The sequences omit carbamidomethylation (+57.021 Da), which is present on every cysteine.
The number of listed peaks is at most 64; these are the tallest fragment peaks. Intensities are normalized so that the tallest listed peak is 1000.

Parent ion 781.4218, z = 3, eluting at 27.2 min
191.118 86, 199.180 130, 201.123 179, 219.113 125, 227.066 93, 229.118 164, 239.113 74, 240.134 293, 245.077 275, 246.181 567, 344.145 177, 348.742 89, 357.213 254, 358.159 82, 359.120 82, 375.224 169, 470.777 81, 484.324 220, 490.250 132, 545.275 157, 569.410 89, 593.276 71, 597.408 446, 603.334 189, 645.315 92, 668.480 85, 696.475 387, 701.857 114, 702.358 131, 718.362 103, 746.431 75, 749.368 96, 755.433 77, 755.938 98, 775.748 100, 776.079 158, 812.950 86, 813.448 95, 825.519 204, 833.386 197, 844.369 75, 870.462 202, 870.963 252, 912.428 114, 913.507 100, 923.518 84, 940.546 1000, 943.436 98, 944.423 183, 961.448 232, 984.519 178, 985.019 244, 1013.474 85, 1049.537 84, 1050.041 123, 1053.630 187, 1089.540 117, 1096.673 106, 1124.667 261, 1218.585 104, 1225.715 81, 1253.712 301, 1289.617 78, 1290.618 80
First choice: RLTILVEDLAEKQDDIDEVK (prob. 0.99)
Elemental formula: C101H172N26O37
Theoretical neutral mass: 2341.2377 Da
Precursor error: +2.5 ppm
Matched intensity: 86%
Bonds covered: 15 of 19
Precursor neutral mass: 2341.244 Da
Order taken from the database: R1-I4, V19-K20
Explained peaks: 940.546 -> b8, 246.181 -> y2, 597.408 -> b5, 696.475 -> b6, 1253.712 -> b11, 245.077 -> internal-ED, 1124.667 -> b10, 357.213 -> y3-H2O, 870.963 -> b15^2 13C, 985.019 -> b17^2 13C, 961.448 -> y8, 484.324 -> b4, 825.519 -> b7, 870.462 -> b15^2, 833.386 -> y7, 603.334 -> y5, 1053.630 -> b9, 944.423 -> y8-NH3, 201.123 -> internal-VE-CO, 984.519 -> b17^2, 344.145 -> internal-VED, 375.224 -> y3, 229.118 -> internal-VE, 776.079 -> p-NH3^3 13C, 545.275 -> y9^2, 490.250 -> y4, 702.358 -> y12^2 13C, 1089.540 -> y9, 701.857 -> y12^2, 1096.673 -> a10, 1218.585 -> y10, 718.362 -> y6, 775.748 -> p-NH3^3, 943.436 -> y8-H2O, 755.938 -> b13^2 13C, 813.448 -> b14^2 13C, 227.066 -> internal-ED-H2O, 645.315 -> y11^2, 569.410 -> a5, 348.742 -> b6^2, 812.950 -> b14^2, 668.480 -> a6, 923.518 -> b8-NH3, 359.120 -> internal-QDD, 358.159 -> internal-EDL, 470.777 -> b8^2, 1225.715 -> a11, 1290.618 -> y11 13C, 1289.617 -> y11, 755.433 -> b13^2, 746.431 -> b13-H2O^2

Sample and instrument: Digestion protease: trypsin. MS instrument: Q Exactive | fragmentation: HCD.